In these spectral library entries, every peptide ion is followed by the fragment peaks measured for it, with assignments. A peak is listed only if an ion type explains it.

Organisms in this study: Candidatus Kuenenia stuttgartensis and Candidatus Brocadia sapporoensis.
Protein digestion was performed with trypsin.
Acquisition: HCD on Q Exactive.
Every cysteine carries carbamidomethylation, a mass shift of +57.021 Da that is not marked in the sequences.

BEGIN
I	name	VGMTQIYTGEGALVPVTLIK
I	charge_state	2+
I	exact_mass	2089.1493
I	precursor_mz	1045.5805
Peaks
• 129.102|7.5% a2
• 136.075|9.6% Imm-Y
• 147.112|6.1% y1
• 169.133|7.5% internal VP-CO
• 197.128|13.2% internal VP
• 212.102|6.2% internal TQ-H2O
• 215.138|7.2% internal TL
• 230.113|28.3% internal TQ
• 233.095|5.8% internal MT
• 242.149|9.8% internal QI
• 260.196|9.9% y2
• 272.105|10.7% internal GMT-H2O
• 280.165|18.6% internal PVT-H2O
• 288.137|7.5% b3
• 290.116|8.1% internal GMT
• 298.175|20.9% internal PVT
• 343.197|9.2% internal TQI
• 371.174|11.9% b4-H2O
• 373.280|8.8% y3
• 389.184|7.1% b4
• 411.259|30.9% internal PVTL
• 418.174|7.0% internal GMTQ
• 474.327|16.6% y4
• 499.232|6.4% b5-H2O
• 517.243|12.1% b5
• 524.343|18.5% internal PVTLI
• 670.448|100.0% y6
• 769.516|12.2% y7
• 1010.658|12.9% y10
• 1196.722|14.4% y12
• 1297.770|12.1% y13
• 1460.832|15.2% y14
END
Confidence: firm, 99%